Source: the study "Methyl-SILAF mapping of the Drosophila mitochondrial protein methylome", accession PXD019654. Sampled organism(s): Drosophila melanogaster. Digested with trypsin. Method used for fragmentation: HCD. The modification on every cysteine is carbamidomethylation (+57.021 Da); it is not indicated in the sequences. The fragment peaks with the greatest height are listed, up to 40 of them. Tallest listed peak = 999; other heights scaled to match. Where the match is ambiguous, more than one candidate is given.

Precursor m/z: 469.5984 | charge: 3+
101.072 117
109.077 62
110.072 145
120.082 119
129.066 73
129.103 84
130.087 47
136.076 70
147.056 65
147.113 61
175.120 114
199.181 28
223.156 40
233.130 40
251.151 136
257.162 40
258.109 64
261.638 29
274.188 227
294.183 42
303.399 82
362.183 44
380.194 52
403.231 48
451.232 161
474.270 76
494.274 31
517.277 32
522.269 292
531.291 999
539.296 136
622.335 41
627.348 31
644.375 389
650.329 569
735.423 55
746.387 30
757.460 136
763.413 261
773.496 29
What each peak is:
m/z 175.120: y1 +R
m/z 274.188: y2 +V
m/z 403.231: y3 +E
m/z 474.270: y4 +A
m/z 531.291: y5 +G
m/z 644.375: y6 +L
m/z 757.460: y7 +L
m/z 251.151: b2 +HL
m/z 380.194: b3 +E
m/z 451.232: b4 +A
m/z 522.269: b5 +A
m/z 261.638: b5^2+
m/z 650.329: b6 +Q
m/z 763.413: b7 +L
m/z 257.162: y2-17
m/z 627.348: y6-17
m/z 362.183: b3-18
m/z 746.387: b7-17
m/z 494.274: b10-17^2+
m/z 223.156: a2
m/z 622.335: a6
m/z 735.423: a7
m/z 129.066: GA internal
m/z 258.109: GAE internal
m/z 101.072: imm(Q)
m/z 110.072: imm(H)
Proposed peptide: HLEAAQLLGAEVR [0.99]
Elemental formula: C61H103N19O19
Theoretical neutral mass: 1405.7678 Da
Backbone bonds with an ion: 11 of 12
Residues whose order the peaks leave open: H1-L2